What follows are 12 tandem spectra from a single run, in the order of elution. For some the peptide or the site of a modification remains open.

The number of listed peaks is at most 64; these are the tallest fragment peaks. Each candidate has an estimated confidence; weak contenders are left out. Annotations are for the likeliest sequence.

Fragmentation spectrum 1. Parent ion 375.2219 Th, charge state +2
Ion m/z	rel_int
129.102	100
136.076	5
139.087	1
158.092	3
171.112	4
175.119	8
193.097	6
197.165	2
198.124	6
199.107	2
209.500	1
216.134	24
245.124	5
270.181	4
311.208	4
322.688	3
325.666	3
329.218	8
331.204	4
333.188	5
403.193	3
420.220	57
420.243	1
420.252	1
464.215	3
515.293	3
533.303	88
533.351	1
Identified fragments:
ion	m/z
y1 +R	175.119
y3 +AS	333.188
y4 +S	420.220
y5 +I	533.303
y6++ +K	331.204
b2 +SK	216.134
b3 +I	329.218
y1-NH3	158.092
y2-NH3	245.124
y4-NH3	403.193
y5-H2O	515.293
y6-NH3++	322.688
b2-H2O	198.124
b2-NH3	199.107
b3-H2O	311.208
Best candidate: SKISASR picked at isotope +1
How sure: 99%
Monoisotopic mass: 747.4239 Da
Share of listed intensity explained: 63%
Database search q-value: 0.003
Source protein: Troponin I, cardiac muscle (TNNI3, P19429)
Protein's organism: Homo sapiens
Precursor neutral mass: 748.429 Da (M+1 peak)

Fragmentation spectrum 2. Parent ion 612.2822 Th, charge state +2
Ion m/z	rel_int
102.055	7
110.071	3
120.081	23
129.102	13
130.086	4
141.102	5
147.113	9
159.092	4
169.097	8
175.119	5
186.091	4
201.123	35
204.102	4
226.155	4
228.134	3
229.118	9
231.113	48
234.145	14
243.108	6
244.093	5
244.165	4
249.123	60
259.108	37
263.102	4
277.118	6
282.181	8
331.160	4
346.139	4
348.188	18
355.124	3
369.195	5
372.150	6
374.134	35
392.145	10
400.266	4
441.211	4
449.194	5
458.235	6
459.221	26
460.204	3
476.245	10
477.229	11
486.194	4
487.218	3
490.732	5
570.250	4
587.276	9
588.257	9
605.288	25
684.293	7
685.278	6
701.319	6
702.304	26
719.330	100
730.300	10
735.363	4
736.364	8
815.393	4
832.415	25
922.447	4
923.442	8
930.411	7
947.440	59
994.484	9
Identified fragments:
ion	m/z
y1 +K	147.113
y2 +S	234.145
y3 +N	348.188
y4 +Q	476.245
y5 +Q(+0.98)	605.288
y6 +N	719.330
y7 +I	832.415
y8 +D	947.440
b2 +EF	277.118
b3 +D	392.145
y1-H2O	129.102
y1-NH3	130.086
y3-NH3	331.160
y4-H2O	458.235
y4-NH3	459.221
y5-H2O	587.276
y5-NH3	588.257
y6-H2O	701.319
y6-NH3	702.304
y7-NH3	815.393
y8-NH3	930.411
b2-H2O	259.108
b3-H2O	374.134
b4-H2O	487.218
b6-H2O	730.300
a1	102.055
a2	249.123
DI-CO internal	201.123
IN internal	228.134
DI internal	229.118
QN internal	243.108
NQ(+0.98) internal	244.093
FD internal	263.102
NQ(+0.98)Q internal	372.150
NQ(+0.98)QN internal	486.194
imm(F)	120.081
Best candidate: EFDINQ(+0.98)QNSK
How sure: 65%
Other possibilities: EFDINQQ(+0.98)NSK (confidence 35%)
Source protein: Myosin-6 (MYH6, P13533)
Protein's organism: Homo sapiens
Precursor neutral mass: 1222.550 Da

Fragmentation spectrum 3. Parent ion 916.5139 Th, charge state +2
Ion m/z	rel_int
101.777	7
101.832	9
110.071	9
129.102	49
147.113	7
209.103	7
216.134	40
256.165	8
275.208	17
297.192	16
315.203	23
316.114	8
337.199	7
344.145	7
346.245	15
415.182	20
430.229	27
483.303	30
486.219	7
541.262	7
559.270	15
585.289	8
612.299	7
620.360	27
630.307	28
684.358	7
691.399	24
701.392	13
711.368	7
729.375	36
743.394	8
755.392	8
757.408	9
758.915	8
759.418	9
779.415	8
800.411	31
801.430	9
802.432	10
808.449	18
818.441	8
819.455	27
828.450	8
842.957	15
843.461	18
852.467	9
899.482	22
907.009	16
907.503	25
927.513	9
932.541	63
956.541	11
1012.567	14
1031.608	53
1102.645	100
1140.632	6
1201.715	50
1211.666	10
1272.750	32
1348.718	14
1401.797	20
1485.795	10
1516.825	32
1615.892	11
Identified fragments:
ion	m/z
y1 +K	147.113
y2 +K	275.208
y3 +A	346.245
y4 +H	483.303
y5 +H	620.360
y6 +A	691.399
y7 +Q	819.455
y8 +L	932.541
y9 +V	1031.608
y10 +A	1102.645
y11 +V	1201.715
y12 +A	1272.750
y13 +E	1401.797
y14 +D	1516.825
y14++	758.915
y15 +V	1615.892
y15++	808.449
b2 +SK	216.134
b3 +V	315.203
b4 +D	430.229
b5 +E	559.270
b6 +A	630.307
b7 +V	729.375
b8 +A	800.411
b9 +V	899.482
b10 +L	1012.567
b11 +Q	1140.632
b12 +A	1211.666
b13 +H	1348.718
b14++ +H	743.394
b16++ +AK	842.957
y1-H2O	129.102
y7-NH3	802.432
b3-H2O	297.192
b5-H2O	541.262
b6-H2O	612.299
b7-H2O	711.368
prec-H2O++	907.009
prec-NH3++	907.503
AH internal	209.103
DEA internal	316.114
HAK internal	337.199
VDE internal	344.145
VDEA internal	415.182
imm(H)	110.071
y14++ isotope	759.418
b16++ isotope	843.461
Best candidate: SKVDEAVAVLQAHHAKK picked at isotope +1
How sure: 99%
Monoisotopic mass: 1830.0112 Da
Share of listed intensity explained: 88%
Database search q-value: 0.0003
Source protein: Polyadenylate-binding protein 4 (PABPC4, Q13310)
Protein's organism: Homo sapiens
Precursor neutral mass: 1831.013 Da (M+1 peak)

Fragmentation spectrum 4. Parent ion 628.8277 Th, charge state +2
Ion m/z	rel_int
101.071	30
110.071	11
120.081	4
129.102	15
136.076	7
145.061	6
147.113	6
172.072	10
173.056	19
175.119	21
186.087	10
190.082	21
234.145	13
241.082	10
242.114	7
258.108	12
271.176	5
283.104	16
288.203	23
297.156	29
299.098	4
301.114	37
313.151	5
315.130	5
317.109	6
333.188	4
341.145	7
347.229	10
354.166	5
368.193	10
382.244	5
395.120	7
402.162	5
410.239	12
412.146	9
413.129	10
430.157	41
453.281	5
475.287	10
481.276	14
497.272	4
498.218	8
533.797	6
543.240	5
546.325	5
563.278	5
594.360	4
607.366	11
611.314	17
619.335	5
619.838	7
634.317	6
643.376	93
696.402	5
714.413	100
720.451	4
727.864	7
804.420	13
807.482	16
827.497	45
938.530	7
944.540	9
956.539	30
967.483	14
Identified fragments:
ion	m/z
y1 +K	147.113
y2 +S	234.145
y3 +I	347.229
y4 +Q	475.287
y5 +A	546.325
y6 +P	643.376
y7 +A	714.413
y8 +I	827.497
y9 +E	956.539
b2 +N(+0.98)G	173.056
b3 +Q	301.114
b4 +E	430.157
b5 +I	543.240
y1-H2O	129.102
y7-H2O	696.402
y9-H2O	938.530
y10-H2O++	533.797
b3-H2O	283.104
b4-H2O	412.146
b4-NH3	413.129
a2	145.061
a4	402.162
GQ internal	186.087
QE internal	258.108
PAQ internal	297.156
GQE internal	315.130
APAQ internal	368.193
PAQI internal	410.239
PAQIS internal	497.272
imm(Q)	101.071
Best candidate: N(+0.98)GQEIAPAQISK
How sure: 98%
Monoisotopic mass: 1255.6408 Da
Precursor error: +0.0 ppm
Share of listed intensity explained: 66%
Source protein: Isoform 4 of Microtubule-associated protein 4 (MAP4, P27816-4)
Protein's organism: Homo sapiens
Precursor neutral mass: 1255.641 Da

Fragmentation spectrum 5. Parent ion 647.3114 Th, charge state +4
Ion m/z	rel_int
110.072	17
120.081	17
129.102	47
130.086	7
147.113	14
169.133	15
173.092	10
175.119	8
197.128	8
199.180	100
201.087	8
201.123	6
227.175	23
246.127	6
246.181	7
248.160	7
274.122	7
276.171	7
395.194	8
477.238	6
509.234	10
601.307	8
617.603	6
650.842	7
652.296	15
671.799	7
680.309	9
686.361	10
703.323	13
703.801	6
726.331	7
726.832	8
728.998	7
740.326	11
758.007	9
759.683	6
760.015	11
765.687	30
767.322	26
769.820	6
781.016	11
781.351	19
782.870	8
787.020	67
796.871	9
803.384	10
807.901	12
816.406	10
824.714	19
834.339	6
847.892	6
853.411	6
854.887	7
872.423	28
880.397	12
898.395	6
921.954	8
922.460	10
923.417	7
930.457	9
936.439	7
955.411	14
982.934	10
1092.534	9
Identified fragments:
ion	m/z
y1 +K	147.113
y2 +T	248.160
y3 +M(+15.99)	395.194
y6 +AAD	652.296
y7 +D	767.322
y8 +L	880.397
y9++ +H	509.234
y13++	769.820
y14++ +E	834.339
y15++ +K	898.395
y16++ +N	955.411
y18+++ +FK	728.998
y19+++ +S	758.007
y20+++ +S	787.020
y21+++ +I	824.714
b2 +II	227.175
b14++	853.411
y1-H2O	129.102
y1-NH3	130.086
y7-CH4SO	703.323
y8-CH4SO	816.406
y9-CH4SO++	477.238
y12-NH3++	703.801
y16-CH4SO++	923.417
a2	199.180
IS internal	201.123
FK internal	276.171
imm(H)	110.072
imm(F)	120.081
Best candidate: IISSFKNKEDQYDHLDAADM(+15.99)TK picked at isotope +1
How sure: 99%
Monoisotopic mass: 2584.2115 Da
Share of listed intensity explained: 59%
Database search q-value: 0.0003
Source protein: Heat shock 70 kDa protein 4 (HSPA4, P34932)
Protein's organism: Homo sapiens
Precursor neutral mass: 2585.216 Da (M+1 peak)

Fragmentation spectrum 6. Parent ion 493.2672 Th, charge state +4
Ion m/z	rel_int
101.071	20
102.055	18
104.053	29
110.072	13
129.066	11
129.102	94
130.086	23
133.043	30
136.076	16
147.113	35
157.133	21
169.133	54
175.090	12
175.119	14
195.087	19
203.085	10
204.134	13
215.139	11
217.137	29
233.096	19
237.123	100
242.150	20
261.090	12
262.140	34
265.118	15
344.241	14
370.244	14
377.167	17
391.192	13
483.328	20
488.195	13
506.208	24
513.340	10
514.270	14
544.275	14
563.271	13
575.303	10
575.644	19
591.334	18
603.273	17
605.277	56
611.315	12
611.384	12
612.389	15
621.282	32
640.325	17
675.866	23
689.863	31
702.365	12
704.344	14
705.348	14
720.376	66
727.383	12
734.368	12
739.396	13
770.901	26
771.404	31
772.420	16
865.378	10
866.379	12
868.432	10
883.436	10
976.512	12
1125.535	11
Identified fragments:
ion	m/z
y1 +K	147.113
y2 +G	204.134
y5 +EEL	575.303
y12++	727.383
y13++ +S	770.901
y13+++	514.270
y15+++ +AL	575.644
y1-H2O	129.102
y1-NH3	130.086
a2	217.137
imm(E)	102.055
imm(M)	104.053
imm(H)	110.072
y13++ isotope	771.404
Best candidate: LMALSHENEKLKEELGK picked at isotope +1
How sure: 85%
Other possibilities: something unlisted (confidence 15%)
Monoisotopic mass: 1968.0350 Da
Share of listed intensity explained: 27%
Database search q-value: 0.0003
Source protein: Optineurin (OPTN, Q96CV9)
Protein's organism: Homo sapiens
Precursor neutral mass: 1969.040 Da (M+1 peak)

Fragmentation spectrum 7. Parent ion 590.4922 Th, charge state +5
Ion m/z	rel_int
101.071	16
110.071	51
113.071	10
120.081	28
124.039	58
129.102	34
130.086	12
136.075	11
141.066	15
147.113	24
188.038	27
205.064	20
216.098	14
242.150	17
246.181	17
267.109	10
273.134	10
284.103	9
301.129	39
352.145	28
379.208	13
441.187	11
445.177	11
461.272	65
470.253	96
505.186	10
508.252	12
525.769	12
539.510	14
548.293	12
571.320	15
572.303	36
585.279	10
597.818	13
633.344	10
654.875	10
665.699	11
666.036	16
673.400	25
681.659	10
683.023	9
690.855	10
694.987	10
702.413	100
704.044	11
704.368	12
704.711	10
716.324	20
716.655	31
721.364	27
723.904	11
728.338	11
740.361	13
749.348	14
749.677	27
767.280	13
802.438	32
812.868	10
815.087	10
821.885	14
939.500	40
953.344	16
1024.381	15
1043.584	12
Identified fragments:
ion	m/z
y1 +K	147.113
y2 +V	246.181
y4 +SQ	461.272
y6 +LQ	702.413
y10	1043.584
y12++ +HK	654.875
y18+++	665.699
y19+++ +D	704.044
y22+++ +FDA	815.087
b2 +GM(+15.99)	205.064
b4 +YH	505.186
b6 +FD	767.280
b8 +AD	953.344
b9 +A	1024.381
b19+++	716.324
b20+++ +V	749.348
y1-H2O	129.102
y1-NH3	130.086
y5-H2O	571.320
y5-NH3	572.303
b2-CH4SO	141.066
b4-CH4SO	441.187
imm(Q)	101.071
imm(H)	110.071
imm(F)	120.081
imm(Y)	136.075
y18+++ isotope	666.036
b19+++ isotope	716.655
b20+++ isotope	749.677
Best candidate: GM(+15.99)YHFDADAVEHLHHKGNAVLQSQVK picked at isotope +1
How sure: 99%
Monoisotopic mass: 2946.4195 Da
Share of listed intensity explained: 50%
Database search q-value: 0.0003
Source protein: Nebulette (NEBL, O76041)
Protein's organism: Homo sapiens
Precursor neutral mass: 2947.425 Da (M+1 peak)

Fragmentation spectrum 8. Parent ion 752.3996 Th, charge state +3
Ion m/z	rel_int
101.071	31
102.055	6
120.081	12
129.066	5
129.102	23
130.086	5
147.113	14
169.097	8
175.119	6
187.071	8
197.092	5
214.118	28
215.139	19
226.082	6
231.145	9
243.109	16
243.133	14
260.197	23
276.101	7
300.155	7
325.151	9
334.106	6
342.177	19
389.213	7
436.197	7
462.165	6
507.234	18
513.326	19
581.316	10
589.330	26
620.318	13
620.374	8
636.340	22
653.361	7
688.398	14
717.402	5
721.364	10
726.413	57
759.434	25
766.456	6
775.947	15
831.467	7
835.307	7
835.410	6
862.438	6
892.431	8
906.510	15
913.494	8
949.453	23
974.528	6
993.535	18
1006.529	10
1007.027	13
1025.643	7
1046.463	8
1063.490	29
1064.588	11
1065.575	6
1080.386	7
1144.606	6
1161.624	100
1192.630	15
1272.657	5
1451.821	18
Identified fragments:
ion	m/z
y1 +K	147.113
y2 +I	260.197
y9	1025.643
y9++	513.326
y11++ +VD	620.374
y13 +PD	1451.821
y13++	726.413
y14++ +V	775.947
y16++ +M(+15.99)Q	913.494
y18++ +GE	1006.529
b2 +IE	243.133
b3 +G	300.155
y1-H2O	129.102
y1-NH3	130.086
y13-H2O++	717.402
y15-NH3++	831.467
y18-CH4SO++	974.528
a2	215.139
GEM(+15.99) internal	334.106
GEM(+15.99)Q internal	462.165
imm(Q)	101.071
imm(E)	102.055
y18++ isotope	1007.027
Best candidate: IEGEM(+15.99)QVPDVDIRGPKVDIK picked at isotope +1
How sure: 90%
Monoisotopic mass: 2253.1675 Da
Share of listed intensity explained: 36%
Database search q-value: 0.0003
Source protein: Neuroblast differentiation-associated protein AHNAK (AHNAK, Q09666)
Protein's organism: Homo sapiens
Precursor neutral mass: 2254.177 Da (M+1 peak)

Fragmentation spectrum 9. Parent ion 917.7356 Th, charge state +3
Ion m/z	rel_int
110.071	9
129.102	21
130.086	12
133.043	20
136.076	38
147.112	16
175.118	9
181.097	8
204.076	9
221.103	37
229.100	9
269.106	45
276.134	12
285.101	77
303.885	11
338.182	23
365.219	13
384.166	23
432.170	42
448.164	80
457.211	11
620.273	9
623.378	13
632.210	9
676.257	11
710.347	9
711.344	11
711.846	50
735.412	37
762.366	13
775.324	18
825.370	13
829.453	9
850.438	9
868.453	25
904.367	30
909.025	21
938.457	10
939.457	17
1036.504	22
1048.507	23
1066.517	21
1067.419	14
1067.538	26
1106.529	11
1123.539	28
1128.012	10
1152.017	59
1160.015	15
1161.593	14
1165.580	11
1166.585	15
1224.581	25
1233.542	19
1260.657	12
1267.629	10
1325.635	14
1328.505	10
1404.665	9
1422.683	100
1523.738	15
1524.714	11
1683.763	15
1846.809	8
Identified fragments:
ion	m/z
y1 +K	147.112
y3 +FA	365.219
y6 +VRD	735.412
y7 +D	850.438
y9 +GE	1036.504
y10 +S	1123.539
y11 +T	1224.581
y12 +T	1325.635
y13 +P	1422.683
y13++	711.846
y14 +T	1523.738
y14++	762.366
y15 +C(+57.02)	1683.763
y16 +Y	1846.809
y20++	1152.017
y21++ +Y	1233.542
b2 +M(+15.99)H	285.101
b3 +Y	448.164
b5 +PM	676.257
b6 +V	775.324
b7 +E	904.367
b10 +YC(+57.02)T	1328.505
y1-H2O	129.102
y1-NH3	130.086
y13-H2O	1404.665
b2-CH4SO	221.103
b3-CH4SO	384.166
PM internal	229.100
PMVE internal	457.211
PMVEY internal	620.273
imm(H)	110.071
imm(C(cam))	133.043
imm(Y)	136.076
Best candidate: M(+15.99)HYPMVEYC(+57.02)TPTTSGEDVRDFAK picked at isotope +1
How sure: 90%
Other possibilities: MHYPM(+15.99)VEYC(+57.02)TPTTSGEDVRDFAK picked at isotope +1 (confidence 5%)
Monoisotopic mass: 2749.1822 Da
Share of listed intensity explained: 64%
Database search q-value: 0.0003
Source protein: Dystrophin (DMD, P11532)
Protein's organism: Homo sapiens
Precursor neutral mass: 2750.185 Da (M+1 peak)

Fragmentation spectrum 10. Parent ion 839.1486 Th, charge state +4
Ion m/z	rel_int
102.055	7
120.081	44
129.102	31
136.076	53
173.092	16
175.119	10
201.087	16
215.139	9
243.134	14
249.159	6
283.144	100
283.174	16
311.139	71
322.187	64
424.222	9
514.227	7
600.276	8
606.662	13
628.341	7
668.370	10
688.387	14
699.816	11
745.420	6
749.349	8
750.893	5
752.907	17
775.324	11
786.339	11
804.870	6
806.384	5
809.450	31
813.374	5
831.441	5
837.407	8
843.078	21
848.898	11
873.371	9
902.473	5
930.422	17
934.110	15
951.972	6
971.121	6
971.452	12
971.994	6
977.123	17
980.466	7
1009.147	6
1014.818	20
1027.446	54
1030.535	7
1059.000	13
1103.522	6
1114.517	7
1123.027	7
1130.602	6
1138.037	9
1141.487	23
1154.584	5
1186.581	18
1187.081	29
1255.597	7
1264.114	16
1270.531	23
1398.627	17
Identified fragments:
ion	m/z
y1 +R	175.119
y2 +F	322.187
y4 +YD	600.276
y6 +GE	786.339
y7 +S	873.371
y9 +PG	1027.446
y9++	514.227
y10 +N	1141.487
y11 +E	1270.531
y12 +K	1398.627
y12++	699.816
y13++ +V	749.349
y14++ +Q	813.374
y15++ +A	848.898
y16++ +Y	930.422
y19++ +GTV	1059.000
y20++ +Q	1123.027
y21++ +K	1187.081
y23++ +PG	1264.114
y23+++	843.078
y26+++ +GSE	934.110
y27+++ +E	977.123
y28+++ +I	1014.818
b2 +FY	311.139
b3 +I	424.222
y14-NH3++	804.870
y17-NH3++	971.452
y20-NH3++	1114.517
y23-NH3++	1255.597
a2	283.144
IE-CO internal	215.139
IE internal	243.134
PGK internal	283.174
imm(E)	102.055
imm(F)	120.081
imm(Y)	136.076
Best candidate: FYIEGSEPGKQGTVYAQVKENPGSGEYDFR picked at isotope +1
How sure: 99%
Monoisotopic mass: 3351.5684 Da
Share of listed intensity explained: 73%
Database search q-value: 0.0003
Source protein: Mitochondrial import inner membrane translocase subunit Tim21 (TIMM21, Q9BVV7)
Protein's organism: Homo sapiens
Precursor neutral mass: 3352.565 Da (M+1 peak)

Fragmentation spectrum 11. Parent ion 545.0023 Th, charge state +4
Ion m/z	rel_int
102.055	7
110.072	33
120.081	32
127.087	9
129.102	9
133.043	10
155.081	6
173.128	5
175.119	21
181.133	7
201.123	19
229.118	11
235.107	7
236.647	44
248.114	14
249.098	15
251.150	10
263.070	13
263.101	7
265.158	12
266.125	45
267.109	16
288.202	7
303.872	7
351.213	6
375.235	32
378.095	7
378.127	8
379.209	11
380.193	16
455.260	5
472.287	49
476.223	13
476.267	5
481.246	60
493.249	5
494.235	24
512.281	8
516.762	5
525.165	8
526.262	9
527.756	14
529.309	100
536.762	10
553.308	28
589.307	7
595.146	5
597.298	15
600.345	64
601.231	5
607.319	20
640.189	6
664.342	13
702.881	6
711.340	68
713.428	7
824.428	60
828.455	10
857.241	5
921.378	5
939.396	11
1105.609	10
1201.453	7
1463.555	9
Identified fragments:
ion	m/z
y1 +R	175.119
y2 +I	288.202
y3 +S	375.235
y4 +P	472.287
y4++	236.647
y5 +G	529.309
y5++	265.158
y6 +A	600.345
y7 +I	713.428
y8 +D	828.455
b2 +EH	267.109
b3 +I	380.193
b4 +N	494.235
b5 +L	607.319
b6 +G	664.342
b8 +C(+57.02)D	939.396
b10 +M(+15.99)D	1201.453
b10++	601.231
b12 +FD	1463.555
y4-NH3	455.260
y5-NH3	512.281
b2-H2O	249.098
b4-H2O	476.223
b5-H2O	589.307
a1	102.055
GP-CO internal	127.087
GP internal	155.081
SI-CO internal	173.128
SI internal	201.123
DI internal	229.118
DF-CO internal	235.107
HI internal	251.150
DM(+15.99) internal	263.070
DF internal	263.101
DM(+15.99)D internal	378.095
DFD internal	378.127
DM(+15.99)DF internal	525.165
imm(H)	110.072
imm(F)	120.081
imm(C(cam))	133.043
Best candidate: EHINLGC(+57.02)DM(+15.99)DFDIAGPSIR picked at isotope +1
How sure: 99%
Monoisotopic mass: 2174.9725 Da
Share of listed intensity explained: 63%
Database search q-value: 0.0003
Source protein: Non-selective voltage-gated ion channel VDAC1 (VDAC1, P21796)
Protein's organism: Homo sapiens
Precursor neutral mass: 2175.980 Da (M+1 peak)

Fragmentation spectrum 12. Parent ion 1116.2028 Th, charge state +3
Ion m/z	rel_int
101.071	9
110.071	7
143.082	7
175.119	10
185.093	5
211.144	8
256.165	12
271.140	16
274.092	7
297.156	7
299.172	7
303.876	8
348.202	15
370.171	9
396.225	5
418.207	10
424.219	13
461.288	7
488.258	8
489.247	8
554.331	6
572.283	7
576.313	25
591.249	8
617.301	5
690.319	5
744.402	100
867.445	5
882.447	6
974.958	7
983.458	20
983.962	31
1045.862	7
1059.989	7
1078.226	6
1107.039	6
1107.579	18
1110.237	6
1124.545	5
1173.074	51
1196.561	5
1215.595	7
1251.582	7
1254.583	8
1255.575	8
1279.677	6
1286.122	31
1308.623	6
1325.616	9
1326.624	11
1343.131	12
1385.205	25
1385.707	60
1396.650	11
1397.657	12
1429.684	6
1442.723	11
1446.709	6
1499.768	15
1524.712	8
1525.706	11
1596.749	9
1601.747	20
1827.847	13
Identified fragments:
ion	m/z
y1 +R	175.119
y6	744.402
y12	1446.709
y19++	1124.545
y20++ +P	1173.074
y22++ +PE	1286.122
y25++ +TAD	1429.684
b2 +AA	143.082
b3 +Q	271.140
b4 +F	418.207
b5 +A	489.247
b12	1196.561
b6-H2O	572.283
imm(Q)	101.071
imm(H)	110.071
Best candidate: AAQFATADPEPPLEELGYHIYSSDPPFEVR
How sure: 90%
Monoisotopic mass: 3345.5830 Da
Precursor error: +1.1 ppm
Share of listed intensity explained: 34%
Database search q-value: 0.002
Source protein: Pyruvate dehydrogenase E1 component subunit alpha, somatic form, mitochondrial (PDHA1, P08559)
Protein's organism: Homo sapiens
Precursor neutral mass: 3345.587 Da

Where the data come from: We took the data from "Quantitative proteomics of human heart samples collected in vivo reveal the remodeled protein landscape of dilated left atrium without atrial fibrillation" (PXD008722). The sample comes from Homo sapiens. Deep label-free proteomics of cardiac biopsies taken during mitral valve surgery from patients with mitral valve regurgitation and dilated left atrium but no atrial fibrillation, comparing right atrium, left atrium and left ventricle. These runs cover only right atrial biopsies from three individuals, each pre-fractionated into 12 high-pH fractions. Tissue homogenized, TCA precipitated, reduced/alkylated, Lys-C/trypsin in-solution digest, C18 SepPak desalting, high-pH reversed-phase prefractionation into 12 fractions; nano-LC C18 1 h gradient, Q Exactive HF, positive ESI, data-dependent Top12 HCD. Experimental condition: material: right atrium biopsy; clinical group: mitral valve regurgitation; fraction: 1. The enzyme used for digestion was trypsin. Fragmentation: HCD.